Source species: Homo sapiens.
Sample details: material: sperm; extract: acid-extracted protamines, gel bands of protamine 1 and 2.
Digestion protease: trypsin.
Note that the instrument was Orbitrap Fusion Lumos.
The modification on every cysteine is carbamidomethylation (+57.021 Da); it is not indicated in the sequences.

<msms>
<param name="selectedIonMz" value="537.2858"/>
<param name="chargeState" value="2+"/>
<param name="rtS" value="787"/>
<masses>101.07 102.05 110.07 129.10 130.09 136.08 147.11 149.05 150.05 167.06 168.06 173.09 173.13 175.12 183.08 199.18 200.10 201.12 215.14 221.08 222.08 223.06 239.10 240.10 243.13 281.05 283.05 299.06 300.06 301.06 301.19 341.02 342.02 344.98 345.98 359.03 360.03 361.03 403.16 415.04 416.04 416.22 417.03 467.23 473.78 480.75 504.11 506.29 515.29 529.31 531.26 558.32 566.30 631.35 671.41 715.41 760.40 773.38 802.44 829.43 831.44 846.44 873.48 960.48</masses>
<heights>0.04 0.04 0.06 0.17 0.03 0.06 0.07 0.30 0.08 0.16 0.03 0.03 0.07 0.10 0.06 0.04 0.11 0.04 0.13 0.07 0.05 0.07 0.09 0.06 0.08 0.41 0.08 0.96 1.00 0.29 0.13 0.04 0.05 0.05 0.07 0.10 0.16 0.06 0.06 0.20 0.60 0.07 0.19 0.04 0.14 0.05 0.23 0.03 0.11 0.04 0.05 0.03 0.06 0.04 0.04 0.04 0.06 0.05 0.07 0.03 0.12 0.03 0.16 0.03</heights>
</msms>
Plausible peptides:
1. LECLKEPGK 90%
PTMs: only the fixed ones | Elemental formula: C46H80N12O15S | Precursor mass error: -1.5 ppm | Cleavages seen: 6 of 8 | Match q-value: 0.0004 | Protein's organism: Homo sapiens | Precursor neutral mass: 1072.557 Da | Residues whose order the peaks leave open: K5-E6, P7-G8
Interpreted peaks:
| m/z | ion |
|---|---|
| 102.05 | imm. E |
| 129.10 | y1-H2O |
| 130.09 | y1-NH3 |
| 147.11 | y1 |
| 215.14 | a2 |
| 243.13 | b2 |
| 301.19 | y3 |
| 403.16 | b3 |
| 416.22 | y7 2+ |
| 480.75 | y8 2+ |
| 558.32 | y5 |
| 671.41 | y6 |
| 773.38 | b6 |
| 831.44 | y7 |
| 960.48 | y8 |